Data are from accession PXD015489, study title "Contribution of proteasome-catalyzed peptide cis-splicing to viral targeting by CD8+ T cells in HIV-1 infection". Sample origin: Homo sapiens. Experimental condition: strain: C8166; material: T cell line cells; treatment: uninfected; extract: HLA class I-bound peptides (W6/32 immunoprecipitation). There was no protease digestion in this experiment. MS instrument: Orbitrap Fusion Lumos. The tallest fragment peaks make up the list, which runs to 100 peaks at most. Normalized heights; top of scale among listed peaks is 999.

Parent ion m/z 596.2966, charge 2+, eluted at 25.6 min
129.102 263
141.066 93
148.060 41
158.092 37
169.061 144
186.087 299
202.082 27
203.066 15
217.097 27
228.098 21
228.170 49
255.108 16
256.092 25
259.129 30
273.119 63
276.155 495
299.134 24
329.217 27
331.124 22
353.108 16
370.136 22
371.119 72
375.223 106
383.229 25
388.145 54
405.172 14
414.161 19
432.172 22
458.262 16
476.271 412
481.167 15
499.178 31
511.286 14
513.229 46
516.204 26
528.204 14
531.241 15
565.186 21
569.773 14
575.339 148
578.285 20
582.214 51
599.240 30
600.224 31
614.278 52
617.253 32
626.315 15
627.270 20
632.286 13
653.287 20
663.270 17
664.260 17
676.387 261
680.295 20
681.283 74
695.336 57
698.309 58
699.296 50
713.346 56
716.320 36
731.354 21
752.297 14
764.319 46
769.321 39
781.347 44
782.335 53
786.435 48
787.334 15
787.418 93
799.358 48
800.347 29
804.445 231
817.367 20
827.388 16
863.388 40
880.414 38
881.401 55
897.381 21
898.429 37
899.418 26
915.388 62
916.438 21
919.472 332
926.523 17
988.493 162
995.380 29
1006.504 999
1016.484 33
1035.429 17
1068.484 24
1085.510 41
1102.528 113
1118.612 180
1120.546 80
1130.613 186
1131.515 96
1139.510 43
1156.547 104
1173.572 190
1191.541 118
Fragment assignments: 148.060: y1 +E | 276.155: y2 +K | 375.223: y3 +V | 476.271: y4 +T | 575.339: y5 +V | 676.387: y6 +T | 804.445: y7 +Q | 919.472: y8 +D | 1006.504: y9 +S | 1120.546: y10 +N | 186.087: b2 +AN | 273.119: b3 +S | 388.145: b4 +D | 516.204: b5 +Q | 617.253: b6 +T | 716.320: b7 +V | 817.367: b8 +T | 916.438: b9 +V | 259.129: y2-NH3 | 458.262: y4-H2O | 786.435: y7-H2O | 787.418: y7-NH3 | 988.493: y9-H2O | 1102.528: y10-H2O | 169.061: b2-NH3 | 255.108: b3-H2O | 256.092: b3-NH3 | 370.136: b4-H2O | 371.119: b4-NH3 | 499.178: b5-NH3 | 599.240: b6-H2O | 600.224: b6-NH3 | 698.309: b7-H2O | 699.296: b7-NH3 | 799.358: b8-H2O | 800.347: b8-NH3 | 898.429: b9-H2O | 899.418: b9-NH3 | 158.092: a2 | 202.082: int(NS) | 203.066: int(SD) | 228.170: int(VK) | 329.217: int(TVK) | 331.124: int(SDQ) | 432.172: int(SDQT)
Leading candidate: ANSDQTVTVKE
Probability correct: 0.99
Molecular formula: C48H82N14O21
Mass error: +0.6 ppm
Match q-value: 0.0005
Stretches of unproven order: none